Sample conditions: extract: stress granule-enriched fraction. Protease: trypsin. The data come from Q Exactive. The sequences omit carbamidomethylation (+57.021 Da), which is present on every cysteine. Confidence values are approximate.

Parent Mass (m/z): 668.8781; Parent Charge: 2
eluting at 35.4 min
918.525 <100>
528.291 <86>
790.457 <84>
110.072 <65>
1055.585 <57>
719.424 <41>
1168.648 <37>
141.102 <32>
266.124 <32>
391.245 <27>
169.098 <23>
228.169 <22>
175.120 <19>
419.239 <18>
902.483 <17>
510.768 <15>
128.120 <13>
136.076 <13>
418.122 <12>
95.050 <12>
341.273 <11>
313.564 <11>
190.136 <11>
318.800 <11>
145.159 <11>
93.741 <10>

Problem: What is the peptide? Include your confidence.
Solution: APIHQAGVQLFR
Confidence: 0.99

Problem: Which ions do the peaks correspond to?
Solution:
y1 175.120
y6 719.424
y7 790.457
y8 918.525
y9 1055.585
y9²⁺ 528.291
y10 1168.648
b2 169.098
b4 419.239
b9 902.483
a2 141.102
a4 391.245
HQ internal 266.124
imm(H) 110.072

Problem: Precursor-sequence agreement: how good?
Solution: The calculated m/z comes out at 668.8779, for an error of +0.4 ppm.